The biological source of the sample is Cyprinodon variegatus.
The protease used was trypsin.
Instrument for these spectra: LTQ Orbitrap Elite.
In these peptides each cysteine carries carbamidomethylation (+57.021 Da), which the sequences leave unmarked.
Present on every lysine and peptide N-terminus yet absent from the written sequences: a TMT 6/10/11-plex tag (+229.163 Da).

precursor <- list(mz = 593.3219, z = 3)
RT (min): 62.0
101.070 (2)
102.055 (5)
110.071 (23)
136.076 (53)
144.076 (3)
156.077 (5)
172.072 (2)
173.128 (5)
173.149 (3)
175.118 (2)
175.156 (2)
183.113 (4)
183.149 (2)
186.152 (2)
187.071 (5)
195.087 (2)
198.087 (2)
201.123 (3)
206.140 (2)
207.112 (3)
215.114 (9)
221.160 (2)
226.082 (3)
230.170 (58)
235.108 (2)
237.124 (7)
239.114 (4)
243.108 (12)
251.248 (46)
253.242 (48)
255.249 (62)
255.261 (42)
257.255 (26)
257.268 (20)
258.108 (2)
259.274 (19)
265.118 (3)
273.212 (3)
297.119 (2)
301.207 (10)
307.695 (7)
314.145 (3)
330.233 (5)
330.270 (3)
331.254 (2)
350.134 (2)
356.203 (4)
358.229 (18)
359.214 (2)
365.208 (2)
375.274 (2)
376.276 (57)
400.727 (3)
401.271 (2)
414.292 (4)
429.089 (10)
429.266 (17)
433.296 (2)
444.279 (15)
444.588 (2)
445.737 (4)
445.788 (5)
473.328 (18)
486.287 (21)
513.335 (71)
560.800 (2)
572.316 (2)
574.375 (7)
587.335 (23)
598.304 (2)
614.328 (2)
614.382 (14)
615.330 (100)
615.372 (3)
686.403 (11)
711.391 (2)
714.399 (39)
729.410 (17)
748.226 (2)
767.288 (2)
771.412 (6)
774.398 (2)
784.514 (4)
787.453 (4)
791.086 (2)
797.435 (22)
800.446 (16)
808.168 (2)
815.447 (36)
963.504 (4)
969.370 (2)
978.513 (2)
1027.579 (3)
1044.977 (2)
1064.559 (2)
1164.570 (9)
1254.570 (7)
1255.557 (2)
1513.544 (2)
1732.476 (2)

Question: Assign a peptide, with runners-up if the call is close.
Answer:
1. QAGEVTYADTHK (confidence 99%)

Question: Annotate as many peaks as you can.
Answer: {"y1": 376.276, "y2": 513.335, "y3": 614.382, "y3(2+)": 307.695, "y4": 729.410, "y4(2+)": 365.208, "y5": 800.446, "y5(2+)": 400.727, "y6": 963.504, "y7": 1064.559, "b1": 358.229, "b2": 429.266, "b3": 486.287, "b4": 615.330, "b5": 714.399, "b6": 815.447, "b7": 978.513, "b9": 1164.570, "y4-H2O(2+)": 356.203, "b4-NH3": 598.304, "b6-H2O": 797.435, "a1": 330.233, "a2": 401.271, "a4": 587.335, "a5": 686.403, "a6": 787.453, "internal VT-CO": 173.128, "internal VT-H2O": 183.113, "internal GE": 187.071, "internal VT": 201.123, "internal YA-CO": 207.112, "internal YA": 235.108, "internal TY-CO": 237.124, "internal TH": 239.114, "internal AGE": 258.108, "internal TY": 265.118, "internal YAD": 350.134, "imm Q": 101.070, "imm E": 102.055, "imm H": 110.071, "imm Y": 136.076, "tag ion": 230.170}

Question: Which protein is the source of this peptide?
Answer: Serine and arginine rich splicing factor 4 (A0A3Q2DQ99), residues 35 to 46.